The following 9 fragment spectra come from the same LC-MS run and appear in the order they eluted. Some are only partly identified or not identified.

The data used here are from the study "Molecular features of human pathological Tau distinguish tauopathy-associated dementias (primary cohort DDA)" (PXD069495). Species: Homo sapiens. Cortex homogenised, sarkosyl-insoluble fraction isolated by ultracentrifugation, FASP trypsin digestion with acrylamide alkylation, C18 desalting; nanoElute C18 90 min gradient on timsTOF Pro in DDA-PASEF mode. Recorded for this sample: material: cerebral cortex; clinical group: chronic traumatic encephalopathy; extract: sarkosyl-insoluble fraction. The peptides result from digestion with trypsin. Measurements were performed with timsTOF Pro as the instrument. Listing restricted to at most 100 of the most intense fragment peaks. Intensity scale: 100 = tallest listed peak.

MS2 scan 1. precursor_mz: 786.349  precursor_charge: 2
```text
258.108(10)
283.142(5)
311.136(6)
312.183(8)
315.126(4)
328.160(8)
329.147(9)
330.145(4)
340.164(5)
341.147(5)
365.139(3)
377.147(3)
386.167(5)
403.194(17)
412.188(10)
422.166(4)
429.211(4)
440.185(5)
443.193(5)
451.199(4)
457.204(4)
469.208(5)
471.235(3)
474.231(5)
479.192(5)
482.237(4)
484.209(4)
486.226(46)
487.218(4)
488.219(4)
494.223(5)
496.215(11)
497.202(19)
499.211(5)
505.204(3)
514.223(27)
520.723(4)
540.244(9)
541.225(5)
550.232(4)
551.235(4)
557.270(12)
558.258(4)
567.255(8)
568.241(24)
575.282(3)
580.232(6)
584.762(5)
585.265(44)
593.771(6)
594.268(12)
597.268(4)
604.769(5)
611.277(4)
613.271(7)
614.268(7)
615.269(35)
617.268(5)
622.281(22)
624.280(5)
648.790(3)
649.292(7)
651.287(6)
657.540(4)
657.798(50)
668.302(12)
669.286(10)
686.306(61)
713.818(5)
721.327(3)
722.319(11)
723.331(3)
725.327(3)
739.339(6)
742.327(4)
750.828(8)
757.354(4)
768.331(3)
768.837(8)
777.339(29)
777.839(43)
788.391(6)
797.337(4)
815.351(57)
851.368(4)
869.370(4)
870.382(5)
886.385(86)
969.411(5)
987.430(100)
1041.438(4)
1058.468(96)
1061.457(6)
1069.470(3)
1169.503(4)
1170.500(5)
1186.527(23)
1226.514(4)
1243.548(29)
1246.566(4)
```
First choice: AGEAGQATAEAEC[+71.0371]HR (prob. 99%)
PTMs: propionamide on C13
Monoisotopic mass: 1570.6794 Da
Cleavages seen: 13 of 14
Measured neutral mass: 1570.683 Da
Assignments: 258.108 b3; 311.136 b4-H2O; 312.183 y2; 328.160 int. AGQA; 329.147 b4; 386.167 b5; 486.226 y3; 494.223 y8²⁺; 496.215 b6-H2O; 497.202 b6-NH3; 514.223 b6; 557.270 a7; 567.255 b7-H2O; 568.241 b7-NH3; 584.762 y10-H2O²⁺; 585.265 b7; 593.771 y10²⁺; 597.268 y4-H2O; 613.271 y11-H2O²⁺; 615.269 y4; 622.281 y11²⁺; 648.790 y12-H2O²⁺; 649.292 y12-NH3²⁺; 657.798 y12²⁺; 668.302 b8-H2O; 669.286 b8-NH3; 686.306 b8; 713.818 y13-NH3²⁺; 722.319 y13²⁺; 739.339 b9-H2O; 742.327 y14-NH3²⁺; 750.828 y14²⁺; 757.354 b9; 777.339 parent-H2O²⁺; 777.839 parent-NH3²⁺; 797.337 y6-H2O; 815.351 y6; 869.370 b10-NH3; 886.385 b10; 969.411 y8-H2O; 987.430 y8; 1041.438 y9-NH3; 1058.468 y9; 1169.503 y10-NH3; 1170.500 y10-NH3 isotope; 1186.527 y10; 1226.514 y11-NH3; 1243.548 y11

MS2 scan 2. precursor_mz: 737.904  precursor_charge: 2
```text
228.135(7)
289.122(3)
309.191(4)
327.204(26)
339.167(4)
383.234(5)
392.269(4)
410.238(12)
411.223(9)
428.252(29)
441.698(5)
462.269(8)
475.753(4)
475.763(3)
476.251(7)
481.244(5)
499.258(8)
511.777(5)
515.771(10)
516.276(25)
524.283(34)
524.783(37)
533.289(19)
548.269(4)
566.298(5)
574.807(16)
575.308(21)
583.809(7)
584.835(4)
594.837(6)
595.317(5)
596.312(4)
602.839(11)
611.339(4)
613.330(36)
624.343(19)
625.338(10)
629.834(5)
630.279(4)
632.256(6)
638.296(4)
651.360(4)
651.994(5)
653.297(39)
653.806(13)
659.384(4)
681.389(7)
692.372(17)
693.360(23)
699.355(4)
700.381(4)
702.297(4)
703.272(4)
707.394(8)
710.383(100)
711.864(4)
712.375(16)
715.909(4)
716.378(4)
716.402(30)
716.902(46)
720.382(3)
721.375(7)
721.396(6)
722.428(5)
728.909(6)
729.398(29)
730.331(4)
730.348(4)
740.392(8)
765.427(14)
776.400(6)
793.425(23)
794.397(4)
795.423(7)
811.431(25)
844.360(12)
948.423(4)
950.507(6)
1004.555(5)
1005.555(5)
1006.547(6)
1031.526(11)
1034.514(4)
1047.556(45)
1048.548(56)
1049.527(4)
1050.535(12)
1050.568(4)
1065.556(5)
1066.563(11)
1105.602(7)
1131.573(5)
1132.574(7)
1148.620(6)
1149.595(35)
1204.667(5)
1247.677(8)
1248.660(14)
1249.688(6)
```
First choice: unknown
Measured neutral mass: 1473.793 Da

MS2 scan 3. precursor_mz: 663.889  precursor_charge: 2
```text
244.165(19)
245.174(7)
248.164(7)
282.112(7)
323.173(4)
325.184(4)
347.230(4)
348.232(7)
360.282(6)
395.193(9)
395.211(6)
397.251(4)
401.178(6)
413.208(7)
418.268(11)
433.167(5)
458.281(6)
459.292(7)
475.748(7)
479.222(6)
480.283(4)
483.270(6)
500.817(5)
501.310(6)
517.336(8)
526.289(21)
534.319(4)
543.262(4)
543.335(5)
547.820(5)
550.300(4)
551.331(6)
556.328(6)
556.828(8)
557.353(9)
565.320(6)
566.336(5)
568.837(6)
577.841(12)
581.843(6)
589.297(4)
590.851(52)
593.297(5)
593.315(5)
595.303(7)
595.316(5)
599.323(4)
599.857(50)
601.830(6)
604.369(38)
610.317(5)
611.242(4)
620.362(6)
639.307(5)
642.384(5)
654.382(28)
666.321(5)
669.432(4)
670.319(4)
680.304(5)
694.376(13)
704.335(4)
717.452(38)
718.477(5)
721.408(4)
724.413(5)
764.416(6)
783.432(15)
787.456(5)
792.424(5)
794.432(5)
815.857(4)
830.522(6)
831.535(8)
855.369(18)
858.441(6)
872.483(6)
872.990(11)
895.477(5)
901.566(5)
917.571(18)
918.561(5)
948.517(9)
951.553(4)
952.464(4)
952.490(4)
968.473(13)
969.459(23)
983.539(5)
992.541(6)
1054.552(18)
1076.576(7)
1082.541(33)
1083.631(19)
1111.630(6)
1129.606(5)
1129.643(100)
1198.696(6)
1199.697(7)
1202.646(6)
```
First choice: GAPTT[-18.0106]SLISVAVTK (prob. 45%); alternatively GAPT[-18.0106]TSLISVAVTK (prob. 40%)
Measured neutral mass: 1325.763 Da
Assignments, assuming the first: 248.164 y2; 347.230 y3; 418.268 y4; 459.292 y9²⁺; 479.222 b6-H2O; 517.336 y5; 551.331 y11²⁺; 590.851 y12-H2O²⁺; 599.857 y12²⁺; 604.369 y6; 610.317 b7; 717.452 y7; 792.424 b9-H2O; 917.571 y9; 1198.696 y12; 1199.697 y12 isotope

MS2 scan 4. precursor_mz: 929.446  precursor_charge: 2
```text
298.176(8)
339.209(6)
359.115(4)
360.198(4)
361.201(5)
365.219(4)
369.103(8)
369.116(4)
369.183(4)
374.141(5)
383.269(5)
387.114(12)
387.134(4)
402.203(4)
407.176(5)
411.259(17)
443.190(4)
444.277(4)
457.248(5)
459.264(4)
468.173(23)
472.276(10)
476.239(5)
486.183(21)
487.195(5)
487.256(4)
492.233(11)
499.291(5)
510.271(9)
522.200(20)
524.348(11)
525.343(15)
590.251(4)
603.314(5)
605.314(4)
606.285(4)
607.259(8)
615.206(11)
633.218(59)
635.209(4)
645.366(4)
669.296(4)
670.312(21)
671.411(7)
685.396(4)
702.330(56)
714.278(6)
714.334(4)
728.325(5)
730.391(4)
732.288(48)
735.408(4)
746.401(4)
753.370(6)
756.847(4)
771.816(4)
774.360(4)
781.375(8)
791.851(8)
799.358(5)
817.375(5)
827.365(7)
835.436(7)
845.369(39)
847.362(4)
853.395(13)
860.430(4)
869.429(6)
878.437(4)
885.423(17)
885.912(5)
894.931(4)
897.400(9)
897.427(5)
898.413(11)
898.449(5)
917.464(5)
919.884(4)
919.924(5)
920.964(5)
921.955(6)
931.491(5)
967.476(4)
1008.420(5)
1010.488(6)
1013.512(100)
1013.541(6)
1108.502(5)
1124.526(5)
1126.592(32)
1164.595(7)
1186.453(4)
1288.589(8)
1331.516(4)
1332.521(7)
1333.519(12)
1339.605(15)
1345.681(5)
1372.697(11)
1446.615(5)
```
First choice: none found
Measured neutral mass: 1856.877 Da

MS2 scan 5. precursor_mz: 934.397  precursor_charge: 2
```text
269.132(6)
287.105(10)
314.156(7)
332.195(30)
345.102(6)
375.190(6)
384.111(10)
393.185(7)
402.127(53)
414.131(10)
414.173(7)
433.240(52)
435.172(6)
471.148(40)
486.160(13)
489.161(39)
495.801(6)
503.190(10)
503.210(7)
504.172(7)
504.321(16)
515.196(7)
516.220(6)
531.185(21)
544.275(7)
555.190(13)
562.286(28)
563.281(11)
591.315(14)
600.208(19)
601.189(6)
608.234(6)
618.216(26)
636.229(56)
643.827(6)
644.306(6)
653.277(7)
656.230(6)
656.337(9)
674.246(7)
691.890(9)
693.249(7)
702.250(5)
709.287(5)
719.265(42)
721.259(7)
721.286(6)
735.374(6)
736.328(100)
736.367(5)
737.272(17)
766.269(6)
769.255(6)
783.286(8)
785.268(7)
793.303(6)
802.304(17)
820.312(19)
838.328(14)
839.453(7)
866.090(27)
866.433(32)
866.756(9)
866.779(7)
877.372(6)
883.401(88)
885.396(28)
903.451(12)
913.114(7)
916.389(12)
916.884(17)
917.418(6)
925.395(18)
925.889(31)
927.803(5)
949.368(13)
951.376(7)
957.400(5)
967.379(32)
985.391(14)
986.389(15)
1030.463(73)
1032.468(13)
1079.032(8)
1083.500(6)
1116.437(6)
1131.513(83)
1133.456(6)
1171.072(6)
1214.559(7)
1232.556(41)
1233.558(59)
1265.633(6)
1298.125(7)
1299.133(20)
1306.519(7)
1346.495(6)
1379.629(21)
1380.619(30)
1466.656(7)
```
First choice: GGGDDSFTTFFC[+71.0371]ETGAGK (prob. 99%)
PTMs: propionamide on C12
Monoisotopic mass: 1866.7730 Da
Cleavages seen: 11 of 17
Measured neutral mass: 1866.779 Da
Assignments: 332.195 y4; 345.102 int. GGDD; 384.111 b5-H2O; 402.127 b5; 433.240 y5; 471.148 b6-H2O; 489.161 b6; 544.275 y6-H2O; 562.286 y6; 608.234 a7; 618.216 b7-H2O; 636.229 b7; 719.265 b8-H2O; 736.328 y7; 737.272 b8; 820.312 b9-H2O; 838.328 b9; 877.372 y16²⁺; 883.401 y8; 925.395 parent-H2O²⁺; 925.889 parent-NH3²⁺; 957.400 a10; 967.379 b10-H2O; 985.391 b10; 986.389 b10 isotope; 1030.463 y9; 1131.513 y10; 1214.559 y11-H2O; 1232.556 y11; 1233.558 y11 isotope; 1306.519 b12; 1379.629 y12; 1466.656 y13

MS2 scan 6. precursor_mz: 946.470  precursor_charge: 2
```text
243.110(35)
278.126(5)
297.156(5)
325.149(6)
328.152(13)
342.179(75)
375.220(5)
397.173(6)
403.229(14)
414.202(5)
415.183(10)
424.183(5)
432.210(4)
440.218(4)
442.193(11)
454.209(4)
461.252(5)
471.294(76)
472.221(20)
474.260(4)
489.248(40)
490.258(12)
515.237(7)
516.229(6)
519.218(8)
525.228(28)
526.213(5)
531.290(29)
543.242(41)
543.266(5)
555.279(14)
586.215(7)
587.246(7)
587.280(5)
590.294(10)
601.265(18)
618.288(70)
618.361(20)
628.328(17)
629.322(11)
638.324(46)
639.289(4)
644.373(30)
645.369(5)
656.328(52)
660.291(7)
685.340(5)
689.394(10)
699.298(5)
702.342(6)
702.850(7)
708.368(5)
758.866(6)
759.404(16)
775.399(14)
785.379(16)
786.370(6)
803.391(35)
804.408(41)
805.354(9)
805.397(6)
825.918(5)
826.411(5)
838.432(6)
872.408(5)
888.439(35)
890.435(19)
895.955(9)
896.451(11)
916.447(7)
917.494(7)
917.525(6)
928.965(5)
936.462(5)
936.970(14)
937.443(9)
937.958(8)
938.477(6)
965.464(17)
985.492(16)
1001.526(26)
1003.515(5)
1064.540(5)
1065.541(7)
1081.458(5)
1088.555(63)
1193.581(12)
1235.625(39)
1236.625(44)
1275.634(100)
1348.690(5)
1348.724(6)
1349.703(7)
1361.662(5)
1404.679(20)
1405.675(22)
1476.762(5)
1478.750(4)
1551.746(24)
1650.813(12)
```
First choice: TPESQLFSIEDIQEVR as its M+1 isotope (prob. 90%)
PTMs: none
Monoisotopic mass: 1889.9371 Da
Cleavages seen: 11 of 15
Measured neutral mass: 1890.925 Da (M+1 peak)
Assignments: 328.152 b3; 397.173 b4-H2O; 403.229 y3; 415.183 b4; 442.193 int. PESQ; 525.228 b5-H2O; 526.213 b5-NH3; 531.290 y4; 543.242 b5; 555.279 int. PESQL; 628.328 a6; 638.324 b6-H2O; 639.289 b6-NH3; 644.373 y5; 656.328 b6; 702.342 int. PESQLF; 759.404 y6; 775.399 a7; 785.379 b7-H2O; 786.370 b7-NH3; 803.391 b7; 872.408 b8-H2O; 888.439 y7; 890.435 b8; 936.970 parent-H2O²⁺; 985.492 b9-H2O; 1001.526 y8; 1003.515 b9; 1088.555 y9; 1235.625 y10; 1236.625 y10 isotope; 1348.724 y11; 1476.762 y12

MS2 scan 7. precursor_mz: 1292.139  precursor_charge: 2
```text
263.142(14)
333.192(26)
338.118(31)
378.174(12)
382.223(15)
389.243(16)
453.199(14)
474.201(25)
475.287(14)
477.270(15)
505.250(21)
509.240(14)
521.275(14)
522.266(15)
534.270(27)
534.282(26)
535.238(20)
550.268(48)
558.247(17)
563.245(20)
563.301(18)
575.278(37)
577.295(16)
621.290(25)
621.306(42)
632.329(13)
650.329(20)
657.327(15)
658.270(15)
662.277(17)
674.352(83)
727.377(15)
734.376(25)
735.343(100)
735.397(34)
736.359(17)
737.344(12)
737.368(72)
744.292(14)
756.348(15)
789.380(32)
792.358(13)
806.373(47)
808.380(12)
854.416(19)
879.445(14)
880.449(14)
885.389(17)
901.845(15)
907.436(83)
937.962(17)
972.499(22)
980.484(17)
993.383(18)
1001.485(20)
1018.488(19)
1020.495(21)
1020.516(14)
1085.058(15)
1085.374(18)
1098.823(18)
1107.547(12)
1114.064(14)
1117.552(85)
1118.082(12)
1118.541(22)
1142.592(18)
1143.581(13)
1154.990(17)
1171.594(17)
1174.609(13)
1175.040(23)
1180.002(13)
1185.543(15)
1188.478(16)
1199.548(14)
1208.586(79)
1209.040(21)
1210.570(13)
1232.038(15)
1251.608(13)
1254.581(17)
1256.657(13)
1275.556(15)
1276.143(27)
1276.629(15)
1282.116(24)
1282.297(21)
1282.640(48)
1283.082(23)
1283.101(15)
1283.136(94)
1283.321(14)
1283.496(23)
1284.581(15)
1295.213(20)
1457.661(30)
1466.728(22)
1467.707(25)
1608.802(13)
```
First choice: QDLFAVDTQVGTVTSLTAGGSGGSWK as its M+1 isotope (prob. 45%); alternatively QDLFAVDTQ[+0.9840]VGTVTSLTAGGSGGSWK (prob. 10%)
Measured neutral mass: 2582.263 Da (M+1 peak)
Assignments, assuming the first: 333.192 y2; 534.270 y5; 558.247 b5-NH3; 575.278 b5; 621.306 y6; 657.327 b6-NH3; 674.352 b6; 735.343 y8; 789.380 b7; 806.373 y9; 907.436 y10; 1018.488 b9; 1020.516 y11; 1107.547 y12; 1117.552 b10; 1208.586 y13; 1282.640 parent-H2O²⁺; 1283.136 parent-NH3²⁺

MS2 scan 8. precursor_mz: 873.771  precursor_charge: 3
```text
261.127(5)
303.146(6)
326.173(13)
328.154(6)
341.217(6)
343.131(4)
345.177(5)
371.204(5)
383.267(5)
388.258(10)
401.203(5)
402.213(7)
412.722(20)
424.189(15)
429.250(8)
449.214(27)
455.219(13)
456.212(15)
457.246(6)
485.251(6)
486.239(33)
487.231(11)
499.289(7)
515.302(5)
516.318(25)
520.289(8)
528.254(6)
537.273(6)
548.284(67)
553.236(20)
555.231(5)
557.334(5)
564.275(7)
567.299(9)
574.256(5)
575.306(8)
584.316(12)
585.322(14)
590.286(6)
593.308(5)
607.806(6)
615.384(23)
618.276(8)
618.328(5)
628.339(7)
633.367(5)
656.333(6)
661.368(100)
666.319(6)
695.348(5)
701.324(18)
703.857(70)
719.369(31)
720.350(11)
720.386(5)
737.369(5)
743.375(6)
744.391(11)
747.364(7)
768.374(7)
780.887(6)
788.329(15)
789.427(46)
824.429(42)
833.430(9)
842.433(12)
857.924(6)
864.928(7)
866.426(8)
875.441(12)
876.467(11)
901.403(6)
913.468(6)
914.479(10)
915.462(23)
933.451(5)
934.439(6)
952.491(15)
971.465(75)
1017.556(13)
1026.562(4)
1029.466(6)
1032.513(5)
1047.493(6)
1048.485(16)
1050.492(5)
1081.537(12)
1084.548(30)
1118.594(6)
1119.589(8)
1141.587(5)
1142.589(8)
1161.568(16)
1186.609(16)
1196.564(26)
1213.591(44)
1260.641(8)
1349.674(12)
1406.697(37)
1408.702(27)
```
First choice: [+27.9949]-HGLEVIYMIEPIDEYC[+71.0371]VQQLK (prob. 35%)
Measured neutral mass: 2618.291 Da
Assignments: 326.173 int. PID; 388.258 y3; 486.239 b8²⁺; 499.289 y4-NH3; 516.318 y4; 564.275 b5; 615.384 y5; 618.276 int. PIDEY; 695.348 y11-NH3²⁺; 703.857 y11²⁺; 768.374 y12²⁺; 789.427 y6; 952.491 y7; 971.465 b8; 1081.537 y8; 1084.548 b9; 1196.564 y9; 1213.591 b10; 1406.697 y11

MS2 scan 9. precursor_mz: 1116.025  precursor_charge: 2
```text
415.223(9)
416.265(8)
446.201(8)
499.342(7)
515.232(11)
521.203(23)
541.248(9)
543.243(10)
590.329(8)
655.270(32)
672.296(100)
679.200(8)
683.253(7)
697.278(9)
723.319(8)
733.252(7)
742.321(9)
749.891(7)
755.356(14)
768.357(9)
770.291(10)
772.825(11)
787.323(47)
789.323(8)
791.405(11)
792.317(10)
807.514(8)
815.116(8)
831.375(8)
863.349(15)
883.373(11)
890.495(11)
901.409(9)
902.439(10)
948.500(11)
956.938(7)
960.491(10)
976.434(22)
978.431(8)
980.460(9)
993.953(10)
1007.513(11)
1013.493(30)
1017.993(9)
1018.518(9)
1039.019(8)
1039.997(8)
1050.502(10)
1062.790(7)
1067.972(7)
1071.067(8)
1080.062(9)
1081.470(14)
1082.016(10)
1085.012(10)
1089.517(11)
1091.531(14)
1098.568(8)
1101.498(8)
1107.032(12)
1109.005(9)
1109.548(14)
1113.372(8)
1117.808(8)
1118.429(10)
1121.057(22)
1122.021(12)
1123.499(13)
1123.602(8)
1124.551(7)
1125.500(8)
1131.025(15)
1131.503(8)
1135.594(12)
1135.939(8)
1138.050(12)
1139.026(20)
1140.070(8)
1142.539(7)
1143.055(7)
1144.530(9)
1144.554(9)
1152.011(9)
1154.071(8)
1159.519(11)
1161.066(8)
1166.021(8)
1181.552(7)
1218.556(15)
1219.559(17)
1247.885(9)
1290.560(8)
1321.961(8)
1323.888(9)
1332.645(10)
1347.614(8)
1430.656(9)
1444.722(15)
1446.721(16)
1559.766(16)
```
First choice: GYQGDPSSALLELLDPEQNAN (prob. 90%)
PTMs: none
Monoisotopic mass: 2230.0390 Da
Cleavages seen: 9 of 20
Measured neutral mass: 2230.035 Da
Assignments: 446.201 y4; 521.203 b5; 655.270 y6-NH3; 672.296 y6; 770.291 y7-NH3; 787.323 y7; 792.317 b8; 863.349 b9; 883.373 y8-NH3; 976.434 b10; 1013.493 y9; 1089.517 b11; 1107.032 parent-H2O²⁺; 1125.500 y10-NH3; 1142.539 y10; 1218.556 b12; 1219.559 b12 isotope; 1444.722 b14; 1559.766 b15